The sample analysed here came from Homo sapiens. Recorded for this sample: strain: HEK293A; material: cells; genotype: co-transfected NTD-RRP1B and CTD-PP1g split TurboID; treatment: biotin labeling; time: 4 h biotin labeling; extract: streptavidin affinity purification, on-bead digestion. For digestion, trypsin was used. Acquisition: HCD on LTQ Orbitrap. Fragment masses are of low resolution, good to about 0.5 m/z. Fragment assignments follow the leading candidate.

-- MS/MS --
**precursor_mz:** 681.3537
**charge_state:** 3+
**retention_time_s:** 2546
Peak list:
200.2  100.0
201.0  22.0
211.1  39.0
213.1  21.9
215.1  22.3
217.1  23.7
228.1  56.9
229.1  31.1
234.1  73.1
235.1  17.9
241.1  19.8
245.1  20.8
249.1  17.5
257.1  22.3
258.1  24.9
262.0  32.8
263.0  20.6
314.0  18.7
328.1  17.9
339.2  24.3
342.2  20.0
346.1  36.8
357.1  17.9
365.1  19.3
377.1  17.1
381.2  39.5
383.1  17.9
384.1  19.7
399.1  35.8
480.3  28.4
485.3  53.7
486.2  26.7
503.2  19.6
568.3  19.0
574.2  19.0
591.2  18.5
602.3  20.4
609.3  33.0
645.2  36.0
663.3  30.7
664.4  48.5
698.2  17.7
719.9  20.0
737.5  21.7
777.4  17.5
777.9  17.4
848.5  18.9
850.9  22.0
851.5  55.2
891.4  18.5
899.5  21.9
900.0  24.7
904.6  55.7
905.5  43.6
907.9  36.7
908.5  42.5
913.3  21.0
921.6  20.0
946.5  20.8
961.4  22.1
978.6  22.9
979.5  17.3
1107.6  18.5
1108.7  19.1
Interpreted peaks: 234.1 [y2 +SK]; 381.2 [y3 +F]; 480.3 [y4 +V]; 609.3 [y5 +E]; 737.5 [y6 +K]; 978.6 [y8 +KL]; 1107.6 [y9 +E]; 719.9 [y12++ +TTE]; 777.4 [y13++ +D]; 850.9 [y14++ +F]; 907.9 [y15++ +N]; 228.1 [b2 +NL]; 342.2 [b3 +N]; 217.1 [y2-NH3]; 211.1 [b2-NH3]; 200.2 [a2]; 979.5 [y8 M+1]
Ranked matches:
* NLNFDTTEEKLKEVFSK: 99%
Molecular formula: C91H144N22O31; Precursor error: +1.2 ppm; Matched intensity: 33%; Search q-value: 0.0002; From protein: Probable RNA-binding protein 19 (RBM19, Q9Y4C8); Location: 736-752; Residues the ladder does not order: N1-L2, T6-E8, K10-L11, S16-K17